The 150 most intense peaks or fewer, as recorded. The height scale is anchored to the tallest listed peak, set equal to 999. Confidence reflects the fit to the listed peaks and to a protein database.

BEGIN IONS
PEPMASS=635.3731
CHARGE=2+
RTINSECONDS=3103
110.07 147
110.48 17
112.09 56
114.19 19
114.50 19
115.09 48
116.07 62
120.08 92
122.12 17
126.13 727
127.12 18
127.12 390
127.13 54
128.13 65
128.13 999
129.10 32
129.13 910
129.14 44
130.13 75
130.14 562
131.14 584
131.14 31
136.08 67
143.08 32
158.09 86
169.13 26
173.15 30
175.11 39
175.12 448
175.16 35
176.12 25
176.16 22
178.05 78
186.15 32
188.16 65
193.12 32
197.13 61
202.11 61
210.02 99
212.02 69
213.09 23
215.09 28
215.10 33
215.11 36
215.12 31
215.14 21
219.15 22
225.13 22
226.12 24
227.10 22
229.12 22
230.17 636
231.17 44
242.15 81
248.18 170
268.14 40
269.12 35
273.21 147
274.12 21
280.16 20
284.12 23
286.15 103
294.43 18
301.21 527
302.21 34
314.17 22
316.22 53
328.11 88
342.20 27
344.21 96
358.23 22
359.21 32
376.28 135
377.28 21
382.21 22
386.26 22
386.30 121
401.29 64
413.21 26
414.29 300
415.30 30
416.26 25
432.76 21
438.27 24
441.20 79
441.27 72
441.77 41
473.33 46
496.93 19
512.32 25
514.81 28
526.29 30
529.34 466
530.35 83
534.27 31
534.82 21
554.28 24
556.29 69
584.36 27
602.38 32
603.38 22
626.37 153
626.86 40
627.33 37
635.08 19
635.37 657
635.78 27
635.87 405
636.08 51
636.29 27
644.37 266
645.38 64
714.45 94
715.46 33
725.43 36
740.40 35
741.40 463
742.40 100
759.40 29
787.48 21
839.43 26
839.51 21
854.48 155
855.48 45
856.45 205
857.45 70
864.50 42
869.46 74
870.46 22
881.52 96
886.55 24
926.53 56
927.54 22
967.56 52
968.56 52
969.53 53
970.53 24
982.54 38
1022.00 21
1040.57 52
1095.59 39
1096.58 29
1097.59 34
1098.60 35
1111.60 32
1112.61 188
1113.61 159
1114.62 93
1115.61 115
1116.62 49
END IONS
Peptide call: [+229.1629]-ALPDDLLQR, probability 99%
Mods: a TMT 6/10/11-plex tag on the N-terminus
Elemental formula: C53[13C]4H97N14[15N]O17
Theoretical neutral mass: 1268.7291 Da
Precursor error: +2.0 ppm
Backbone bonds with an ion: 8 of 8
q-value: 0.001
Order not fixed by the main ion series: none
Fragment ions:
- imm R-NH3, 112.09
- reporter ion, 126.13
- reporter ion, 127.12
- reporter ion, 127.12
- reporter ion, 127.13
- reporter ion, 128.13
- reporter ion, 128.13
- reporter ion, 129.13
- reporter ion, 129.14
- reporter ion, 130.13
- reporter ion, 130.14
- reporter ion, 131.14
- reporter ion, 131.14
- y1-NH3, 158.09
- y1, 175.12
- y1 isotope, 176.12
- int PD, 213.09
- int DL, 229.12
- intact tag, 230.17
- intact tag isotope, 231.17
- int LQ, 242.15
- a1, 273.21
- y2-NH3, 286.15
- b1, 301.21
- b1 isotope, 302.21
- int PDD, 328.11
- int DLL, 342.20
- a2, 386.30
- b2, 414.29
- b2 isotope, 415.30
- y3, 416.26
- int LPDD, 441.20
- y4-NH3, 512.32
- y4, 529.34
- y4 isotope, 530.35
- int PDDLL, 554.28
- b4, 626.37
- prec-NH3^2, 626.86
- prec^2, 635.37
- prec^2 isotope, 635.87
- y5, 644.37
- y5 isotope, 645.38
- b5, 741.40
- b5 isotope, 742.40
- y6, 759.40
- y7-NH3, 839.43
- b6, 854.48
- b6 isotope, 855.48
- y7, 856.45
- y7 isotope, 857.45
- b7, 967.56
- b7 isotope, 968.56
- y8, 969.53
- y8 isotope, 970.53

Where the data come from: The digest was prepared with trypsin.